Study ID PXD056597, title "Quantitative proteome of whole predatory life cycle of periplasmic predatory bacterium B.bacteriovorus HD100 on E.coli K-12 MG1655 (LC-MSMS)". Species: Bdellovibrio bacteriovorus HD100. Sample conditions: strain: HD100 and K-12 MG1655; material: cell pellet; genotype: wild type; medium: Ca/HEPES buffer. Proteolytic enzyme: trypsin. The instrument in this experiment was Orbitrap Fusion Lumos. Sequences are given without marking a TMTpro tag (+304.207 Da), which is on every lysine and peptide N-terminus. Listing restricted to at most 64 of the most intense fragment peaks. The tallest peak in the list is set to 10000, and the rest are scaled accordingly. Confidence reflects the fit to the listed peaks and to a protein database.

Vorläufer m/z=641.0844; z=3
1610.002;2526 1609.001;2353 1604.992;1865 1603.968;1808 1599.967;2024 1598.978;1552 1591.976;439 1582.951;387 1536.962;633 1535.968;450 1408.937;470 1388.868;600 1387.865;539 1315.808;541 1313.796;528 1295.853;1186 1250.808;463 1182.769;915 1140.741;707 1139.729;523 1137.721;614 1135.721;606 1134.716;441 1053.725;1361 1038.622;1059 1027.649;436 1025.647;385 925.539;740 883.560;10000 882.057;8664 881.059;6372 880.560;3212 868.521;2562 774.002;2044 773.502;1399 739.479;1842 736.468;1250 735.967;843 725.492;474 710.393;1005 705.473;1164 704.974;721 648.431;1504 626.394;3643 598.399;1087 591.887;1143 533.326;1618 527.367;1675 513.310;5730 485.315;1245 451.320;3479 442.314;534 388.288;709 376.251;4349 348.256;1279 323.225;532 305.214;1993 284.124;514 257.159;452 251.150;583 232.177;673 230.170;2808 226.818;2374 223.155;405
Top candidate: AHILEGLKK [almost certain, 99%]
Modified residues: only the fixed ones
Molecular formula: C70[13C]21H156N16[15N]6O21
Monoisotopic mass: 1920.2342 Da
Mass error: -1.5 ppm
Intensity explained: 43%
Backbone bonds with an ion: 8 of 8
Taxon: Bdellovibrio bacteriovorus
Precursor neutral mass: 1920.231 Da
Order not shown by the fragments: none
Ion assignments: 451.320 y1, 442.314 y2 2+, 1053.725 y4, 527.367 y4 2+, 1182.769 y5, 591.887 y5 2+, 1295.853 y6, 648.431 y6 2+, 1408.937 y7, 704.974 y7 2+, 773.502 y8 2+, 376.251 b1, 513.310 b2, 257.159 b2 2+, 626.394 b3, 739.479 b4, 868.521 b5, 925.539 b6, 1038.622 b7, 735.967 b8 2+, 348.256 a1, 485.315 a2, 598.399 a3, 305.214 whole tag, 705.473 y7 2+ 13C, 736.468 b8 2+ 13C, 774.002 y8 2+ 13C